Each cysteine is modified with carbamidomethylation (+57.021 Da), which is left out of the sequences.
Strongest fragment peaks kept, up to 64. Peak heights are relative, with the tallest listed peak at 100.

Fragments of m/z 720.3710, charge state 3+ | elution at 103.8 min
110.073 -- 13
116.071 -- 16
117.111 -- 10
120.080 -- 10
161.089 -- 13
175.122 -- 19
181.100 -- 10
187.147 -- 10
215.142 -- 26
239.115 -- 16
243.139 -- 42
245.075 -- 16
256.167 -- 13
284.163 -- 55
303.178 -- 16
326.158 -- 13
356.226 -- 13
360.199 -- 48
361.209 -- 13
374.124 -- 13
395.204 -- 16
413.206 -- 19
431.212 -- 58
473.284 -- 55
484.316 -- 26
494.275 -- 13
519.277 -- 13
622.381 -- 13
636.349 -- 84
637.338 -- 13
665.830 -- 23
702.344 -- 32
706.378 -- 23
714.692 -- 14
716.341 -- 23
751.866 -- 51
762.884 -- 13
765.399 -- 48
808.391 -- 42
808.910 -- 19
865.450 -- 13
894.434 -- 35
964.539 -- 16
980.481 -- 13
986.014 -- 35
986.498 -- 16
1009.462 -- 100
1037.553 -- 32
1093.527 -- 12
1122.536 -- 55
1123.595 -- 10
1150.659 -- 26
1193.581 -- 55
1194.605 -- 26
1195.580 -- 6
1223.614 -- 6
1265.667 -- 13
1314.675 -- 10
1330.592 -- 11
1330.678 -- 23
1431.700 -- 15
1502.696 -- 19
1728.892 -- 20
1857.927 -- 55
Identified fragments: 1009.462: y(8) | 636.349: y(5) | 431.212: b(4) | 1193.581: y(10) | 284.163: b(3)-H2O | 473.284: y(4) | 1122.536: y(9) | 1857.927: y(16) | 751.866: y(13)^2+ | 360.199: y(3) | 765.399: y(6) | 894.434: y(7) | 986.014: y(17)^2+ | 1037.553: b(10) | 1150.659: b(11) | 665.830: y(11)^2+ | 716.341: y(12)^2+ | 1728.892: y(15) | 413.206: b(4)-H2O | 175.122: y(1) | 1502.696: y(13) | 303.178: y(2) | 239.115: int TH | 245.075: int DE | 1431.700: y(12) | 714.692: parent-NH3^3+ | 110.073: Imm-H | 161.089: a(2) | 519.277: b(10)^2+ | 1265.667: b(12)
First choice: STIEILATHAIDEEYLGQR
P(correct): 99%
Not ruled out: n/a
Molecular formula: C94H151N25O33; Precursor error: +0.3 ppm; Cleavages seen: 16 of 18; Neutral mass: 2158.091 Da; Order not fixed by the main ion series: S1-T2

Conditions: The sample: organism: Physcomitrella patens. The protease here was trypsin. Spectra from TripleTOF 5600.